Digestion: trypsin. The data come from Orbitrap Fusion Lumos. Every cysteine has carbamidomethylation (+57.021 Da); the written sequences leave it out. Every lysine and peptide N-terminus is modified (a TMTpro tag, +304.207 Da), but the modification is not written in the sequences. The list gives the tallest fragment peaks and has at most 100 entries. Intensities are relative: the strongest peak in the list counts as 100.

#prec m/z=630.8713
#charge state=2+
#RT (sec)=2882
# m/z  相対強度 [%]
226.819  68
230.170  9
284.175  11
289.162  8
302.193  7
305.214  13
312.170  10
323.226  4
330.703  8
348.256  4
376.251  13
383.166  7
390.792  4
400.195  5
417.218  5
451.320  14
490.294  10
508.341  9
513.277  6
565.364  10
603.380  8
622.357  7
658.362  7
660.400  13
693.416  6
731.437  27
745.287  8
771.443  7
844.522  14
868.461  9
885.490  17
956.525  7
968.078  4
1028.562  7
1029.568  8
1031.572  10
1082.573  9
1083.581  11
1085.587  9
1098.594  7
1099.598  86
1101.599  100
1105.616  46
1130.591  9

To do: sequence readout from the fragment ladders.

The 2+ precursor ion, m/z 630.8713, has neutral mass 1259.728 Da.

y ladder as read from the C-terminus, with water plus a proton (19.018) as the base:
y2 289.162: +270.144 = a gap that may be N + R (this step gives no order)
y3 417.218: +128.056 = Q
y? 658.362: +241.144 = a gap that may be L/I + Q (this step gives no order)
y? 771.443: +113.081 = L/I
y? 885.490: +114.047 = N
Mass difference, last y ion to MH+: 375.25 = A with the terminal +304.21

b ions, from the N-terminus, starting at a proton (1.007):
b1 376.251: +375.244 = A with the terminal +304.21
b2 490.294: +114.043 = N
b3 603.380: +113.086 = L/I
b4 660.400: +57.020 = G
b5 731.437: +71.037 = A
b6 844.522: +113.085 = L/I
MH+ minus water minus the last b ion: 398.20 = a gap of unknown composition

These singly charged ions give only part of the sequence: ANLGALQ[270.144]. L = Leu or Ile.

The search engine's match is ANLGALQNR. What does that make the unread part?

- NR: calculated 270.144, observed 270.144
Its calculated mass is 1259.727 Da, and the precursor gives 1259.728.

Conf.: 0.99
Fragment assignments: 289.162: y2+, 305.214: intact tag, 348.256: a1+, 376.251: b1+, 400.195: y3-NH3+, 417.218: y3+, 490.294: b2+, 513.277: y4-NH3+, 603.380: b3+, 622.357: precursor-NH3++, 658.362: y6+, 660.400: b4+, 731.437: b5+, 771.443: y7+, 844.522: b6+, 868.461: y8-NH3+, 885.490: y8+